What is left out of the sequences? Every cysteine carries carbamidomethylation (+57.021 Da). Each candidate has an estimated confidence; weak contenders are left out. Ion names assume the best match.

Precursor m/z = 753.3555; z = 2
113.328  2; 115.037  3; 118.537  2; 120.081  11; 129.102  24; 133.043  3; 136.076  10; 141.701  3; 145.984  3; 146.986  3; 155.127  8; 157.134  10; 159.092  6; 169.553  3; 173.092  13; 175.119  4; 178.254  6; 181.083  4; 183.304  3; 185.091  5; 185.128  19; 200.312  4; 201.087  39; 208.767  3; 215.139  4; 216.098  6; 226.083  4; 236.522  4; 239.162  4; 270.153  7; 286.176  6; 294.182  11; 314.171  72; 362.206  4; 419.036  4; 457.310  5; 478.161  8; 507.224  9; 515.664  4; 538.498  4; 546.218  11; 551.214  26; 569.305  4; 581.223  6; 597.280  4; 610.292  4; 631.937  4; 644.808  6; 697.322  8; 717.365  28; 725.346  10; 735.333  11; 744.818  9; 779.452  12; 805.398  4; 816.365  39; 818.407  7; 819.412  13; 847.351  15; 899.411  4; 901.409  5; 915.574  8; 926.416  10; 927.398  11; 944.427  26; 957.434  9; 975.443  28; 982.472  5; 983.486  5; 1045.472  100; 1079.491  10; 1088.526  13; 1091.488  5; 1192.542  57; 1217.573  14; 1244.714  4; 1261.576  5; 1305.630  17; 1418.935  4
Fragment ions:
  155.13 y1
  270.15 y2
  569.31 y5
  816.37 y7
  944.43 y8
  1045.47 y9
  1192.54 y10
  1305.63 y11
  201.09 b2
  314.17 b3
  926.42 y8-H2O
  927.40 y8-NH3
  644.81 y11-NH3^2
  173.09 a2
  286.18 a3
  216.10 internal QS
  362.21 internal LFT
  120.08 imm F
  133.04 imm C(cam)
Leading candidate: AELFTQSCADLDK[+8.0142], 99%
Cleavages seen: 8 of 12
Source protein: Spectrin beta chain, non-erythrocytic 1 (SPTBN1, Q01082)
Protein positions: 1382-1394
Precursor neutral mass: 1504.696 Da
Order not shown by the fragments: A1-E2, S7-C8, A9-L11

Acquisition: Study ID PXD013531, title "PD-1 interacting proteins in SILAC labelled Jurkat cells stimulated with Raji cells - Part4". Sample source (organism): Homo sapiens. Experimental condition: strain: Jurkat T cells with heavy-labelled Raji B cells; material: PD-1-OST affinity-purified complexes from cell lysate; extract: Strep-Tactin affinity purification. Proteolytic enzyme: trypsin. The measurements were made on Orbitrap Fusion Lumos. The peak lists were processed by MaxQuant, which moves fragments of known charge to their 1+ m/z.